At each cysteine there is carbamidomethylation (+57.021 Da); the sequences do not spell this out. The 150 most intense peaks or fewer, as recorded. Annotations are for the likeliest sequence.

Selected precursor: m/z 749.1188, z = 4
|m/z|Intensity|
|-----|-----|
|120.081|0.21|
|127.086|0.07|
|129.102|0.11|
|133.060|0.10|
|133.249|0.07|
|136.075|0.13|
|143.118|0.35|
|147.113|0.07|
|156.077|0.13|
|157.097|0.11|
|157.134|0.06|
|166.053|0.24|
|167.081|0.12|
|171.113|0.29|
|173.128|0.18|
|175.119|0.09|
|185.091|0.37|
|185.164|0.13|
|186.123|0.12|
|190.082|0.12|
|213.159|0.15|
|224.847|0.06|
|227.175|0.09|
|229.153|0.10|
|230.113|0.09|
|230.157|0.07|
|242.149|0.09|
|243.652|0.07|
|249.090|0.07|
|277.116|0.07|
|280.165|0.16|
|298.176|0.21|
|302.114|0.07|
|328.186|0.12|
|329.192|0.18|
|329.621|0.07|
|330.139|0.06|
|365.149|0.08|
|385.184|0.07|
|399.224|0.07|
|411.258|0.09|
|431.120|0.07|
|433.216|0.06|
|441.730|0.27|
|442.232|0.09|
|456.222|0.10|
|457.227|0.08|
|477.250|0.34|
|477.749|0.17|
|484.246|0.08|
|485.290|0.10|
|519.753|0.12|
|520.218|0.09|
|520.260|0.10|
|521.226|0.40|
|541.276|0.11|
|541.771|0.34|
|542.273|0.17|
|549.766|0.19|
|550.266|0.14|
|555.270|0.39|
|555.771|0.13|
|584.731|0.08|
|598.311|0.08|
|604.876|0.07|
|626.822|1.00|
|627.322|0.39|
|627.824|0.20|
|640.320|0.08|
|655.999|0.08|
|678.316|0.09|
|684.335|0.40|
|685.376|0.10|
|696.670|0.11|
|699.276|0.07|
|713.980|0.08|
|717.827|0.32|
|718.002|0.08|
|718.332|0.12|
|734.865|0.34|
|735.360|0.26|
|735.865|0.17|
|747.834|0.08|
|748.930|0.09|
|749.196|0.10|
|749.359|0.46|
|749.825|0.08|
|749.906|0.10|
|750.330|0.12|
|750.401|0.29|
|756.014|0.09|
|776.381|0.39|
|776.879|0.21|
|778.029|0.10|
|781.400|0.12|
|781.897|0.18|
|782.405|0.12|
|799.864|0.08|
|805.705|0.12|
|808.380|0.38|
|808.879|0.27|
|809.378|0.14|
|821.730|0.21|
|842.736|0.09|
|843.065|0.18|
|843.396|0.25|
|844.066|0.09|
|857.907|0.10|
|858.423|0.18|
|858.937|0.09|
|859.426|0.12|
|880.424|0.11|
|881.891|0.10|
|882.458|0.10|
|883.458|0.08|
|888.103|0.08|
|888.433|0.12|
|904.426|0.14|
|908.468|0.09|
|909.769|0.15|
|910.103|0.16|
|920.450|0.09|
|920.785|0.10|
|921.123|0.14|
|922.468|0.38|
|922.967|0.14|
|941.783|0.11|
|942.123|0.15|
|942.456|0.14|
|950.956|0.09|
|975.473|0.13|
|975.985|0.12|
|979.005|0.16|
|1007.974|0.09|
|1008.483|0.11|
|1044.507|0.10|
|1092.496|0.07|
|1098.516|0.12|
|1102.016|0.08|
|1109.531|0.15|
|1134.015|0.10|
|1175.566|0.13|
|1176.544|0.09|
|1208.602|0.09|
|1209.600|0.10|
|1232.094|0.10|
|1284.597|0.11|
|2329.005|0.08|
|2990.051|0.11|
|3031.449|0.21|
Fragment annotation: 175.119: y(1) +R, 329.192: y(3) +PG, 485.290: y(4) +R, 882.458: y(9), 441.730: y(9)++, 477.250: y(10)++ +A, 541.771: y(11)++ +E, 598.311: y(12)++ +L, 626.822: y(13)++ +G, 684.335: y(14)++ +D, 734.865: y(15)++ +T, 808.380: y(16)++ +M[Oxidation], 857.907: y(17)++ +V, 756.014: y(22)+++, 842.736: y(24)+++ +LF, 880.424: y(25)+++ +I, 941.783: y(27)+++ +PS, 171.113: b(2) +VA, 1208.602: b(11), 640.320: b(12)++ +A, 433.216: y(9)-NH3++, 776.381: y(16)-CH4SO++, 799.864: y(16)-NH3++, 143.118: a(2), 280.165: internal PSI-H2O, 298.176: internal PSI, 411.258: internal PSIL, 120.081: F immonium, 442.232: y(9)++ M+1, 477.749: y(10)++ M+1, 542.273: y(11)++ M+1, 627.322: y(13)++ M+1, 627.824: y(13)++ M+2, 735.360: y(15)++ M+1, 735.865: y(15)++ M+2, 776.879: y(16)-CH4SO++ M+1, 808.879: y(16)++ M+1, 809.378: y(16)++ M+2, 843.065: y(24)+++ M+1, 843.396: y(24)+++ M+2, 883.458: y(9) M+1, 942.123: y(27)+++ M+1, 942.456: y(27)+++ M+2, 1209.600: b(11) M+1
Peptide: VAPSILFDHNNAVM[Oxidation]TDGLEAPGAGDRPGR
Estimated confidence: 0.99
Mass error: -0.0 ppm
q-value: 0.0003
Source protein: Ribosomal protein S6 kinase alpha-4 (RPS6KA4, O75676)
Protein's organism: Homo sapiens
Specificity: one end was not made by the enzyme

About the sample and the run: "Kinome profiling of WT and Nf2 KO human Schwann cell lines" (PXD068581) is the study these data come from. The sample was prepared from Homo sapiens. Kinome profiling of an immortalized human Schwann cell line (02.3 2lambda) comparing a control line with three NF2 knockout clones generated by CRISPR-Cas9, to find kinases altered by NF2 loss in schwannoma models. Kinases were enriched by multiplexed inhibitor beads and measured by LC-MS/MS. Recorded for this sample: strain: hTERT ipn02.3 2lambda Schwann cell line; material: cultured Schwann cells; genotype: NF2 knockout; clone: NF2 knockout clone 3; medium: DMEM with 10% fetal bovine serum; extract: multiplexed kinase inhibitor bead (MIB) enrichment. Peptides were generated by digestion with trypsin. The peptide ions were fragmented by HCD; the mass spectrometer was Q Exactive HF.